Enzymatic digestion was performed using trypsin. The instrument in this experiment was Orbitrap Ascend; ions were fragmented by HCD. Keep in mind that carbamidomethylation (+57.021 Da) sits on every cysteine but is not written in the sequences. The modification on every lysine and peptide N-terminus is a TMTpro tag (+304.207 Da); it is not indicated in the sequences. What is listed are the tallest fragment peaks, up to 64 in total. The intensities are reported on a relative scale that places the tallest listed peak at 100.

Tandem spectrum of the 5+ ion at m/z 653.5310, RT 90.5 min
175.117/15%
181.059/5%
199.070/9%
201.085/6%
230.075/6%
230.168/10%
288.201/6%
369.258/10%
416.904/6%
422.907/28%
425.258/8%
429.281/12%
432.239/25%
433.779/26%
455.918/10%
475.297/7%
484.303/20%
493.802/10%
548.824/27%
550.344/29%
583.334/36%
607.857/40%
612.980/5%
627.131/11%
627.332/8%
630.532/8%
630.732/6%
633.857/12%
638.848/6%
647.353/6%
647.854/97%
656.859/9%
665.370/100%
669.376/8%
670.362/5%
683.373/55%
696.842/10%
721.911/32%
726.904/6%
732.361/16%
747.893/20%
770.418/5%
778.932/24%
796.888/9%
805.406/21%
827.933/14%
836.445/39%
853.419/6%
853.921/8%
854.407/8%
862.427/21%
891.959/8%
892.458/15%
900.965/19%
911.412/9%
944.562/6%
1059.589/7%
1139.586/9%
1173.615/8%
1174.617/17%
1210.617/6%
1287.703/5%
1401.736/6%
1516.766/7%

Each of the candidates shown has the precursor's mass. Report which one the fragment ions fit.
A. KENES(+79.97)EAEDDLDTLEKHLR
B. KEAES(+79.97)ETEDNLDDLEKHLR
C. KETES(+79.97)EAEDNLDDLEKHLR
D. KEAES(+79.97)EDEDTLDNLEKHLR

Answer: C, KETES(+79.97)EAEDNLDDLEKHLR. Matching b and y ions: 8 for A, 18 for B, 20 for C and 8 for D.

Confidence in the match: 98%
Marked peaks: 175.117 -> y_1 | 288.201 -> y_2 | 425.258 -> y_3 | 429.281 -> y_4^2 | 493.802 -> y_5^2 | 550.344 -> y_6^2 | 607.857 -> y_7^2 | 665.370 -> y_8^2 | 721.911 -> y_9^2 | 778.932 -> y_10^2 | 836.445 -> y_11^2 | 900.965 -> y_12^2 | 369.258 -> b_1^2 | 433.779 -> b_2^2 | 484.303 -> b_3^2 | 548.824 -> b_4^2 | 696.842 -> b_6^2 | 732.361 -> b_7^2 | 796.888 -> b_8^2 | 911.412 -> b_10^2 | 656.859 -> y_8-17^2 | 770.418 -> y_10-17^2 | 827.933 -> y_11-17^2 | 891.959 -> y_12-18^2 | 892.458 -> y_12-17^2 | 475.297 -> b_3-18^2 | 583.334 -> b_5-98^2 | 647.854 -> b_6-98^2 | 683.373 -> b_7-98^2 | 747.893 -> b_8-98^2 | 805.406 -> b_9-98^2 | 862.427 -> b_10-98^2 | 201.085 -> int(EA) | 230.075 -> int(DN)